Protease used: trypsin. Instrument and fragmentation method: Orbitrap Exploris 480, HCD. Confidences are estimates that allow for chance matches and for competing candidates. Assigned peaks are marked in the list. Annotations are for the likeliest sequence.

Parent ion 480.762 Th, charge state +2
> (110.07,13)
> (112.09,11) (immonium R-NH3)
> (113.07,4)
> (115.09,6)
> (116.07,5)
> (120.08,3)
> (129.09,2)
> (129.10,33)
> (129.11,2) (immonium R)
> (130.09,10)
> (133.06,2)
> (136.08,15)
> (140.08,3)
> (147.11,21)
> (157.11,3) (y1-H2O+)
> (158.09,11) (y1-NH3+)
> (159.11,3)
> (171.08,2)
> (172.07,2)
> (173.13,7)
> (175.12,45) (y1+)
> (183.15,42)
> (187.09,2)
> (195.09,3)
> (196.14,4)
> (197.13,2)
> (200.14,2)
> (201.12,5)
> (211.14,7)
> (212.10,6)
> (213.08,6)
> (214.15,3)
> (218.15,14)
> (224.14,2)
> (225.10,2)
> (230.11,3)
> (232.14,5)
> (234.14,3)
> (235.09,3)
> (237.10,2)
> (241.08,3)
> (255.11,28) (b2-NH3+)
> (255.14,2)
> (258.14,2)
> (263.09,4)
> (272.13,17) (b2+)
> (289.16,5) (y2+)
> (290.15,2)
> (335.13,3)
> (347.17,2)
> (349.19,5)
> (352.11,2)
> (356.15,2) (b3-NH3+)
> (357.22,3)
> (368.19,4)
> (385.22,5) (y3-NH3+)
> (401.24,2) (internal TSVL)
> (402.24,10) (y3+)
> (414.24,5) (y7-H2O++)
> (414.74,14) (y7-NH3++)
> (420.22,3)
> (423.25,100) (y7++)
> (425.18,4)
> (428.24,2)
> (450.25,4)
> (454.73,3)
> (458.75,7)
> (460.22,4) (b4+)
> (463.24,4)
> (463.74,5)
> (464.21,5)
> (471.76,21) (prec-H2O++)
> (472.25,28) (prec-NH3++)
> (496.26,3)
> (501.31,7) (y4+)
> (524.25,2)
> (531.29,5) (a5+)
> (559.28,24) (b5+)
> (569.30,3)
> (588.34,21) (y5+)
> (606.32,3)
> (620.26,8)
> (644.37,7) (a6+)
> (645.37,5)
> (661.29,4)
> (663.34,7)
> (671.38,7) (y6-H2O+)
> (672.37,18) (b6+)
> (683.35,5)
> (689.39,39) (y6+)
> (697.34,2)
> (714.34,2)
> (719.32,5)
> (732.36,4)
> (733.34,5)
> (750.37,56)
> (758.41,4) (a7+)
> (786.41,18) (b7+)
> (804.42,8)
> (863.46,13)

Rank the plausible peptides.
  DRTSVLNR - very strong

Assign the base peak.
The m/z 423.25 peak is y7++, meaning the last 7 residues (RTSVLNR), charge 2+.

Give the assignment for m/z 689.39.
At m/z 689.39 the ion is y6+, which denotes the last 6 residues (TSVLNR), charge 1+.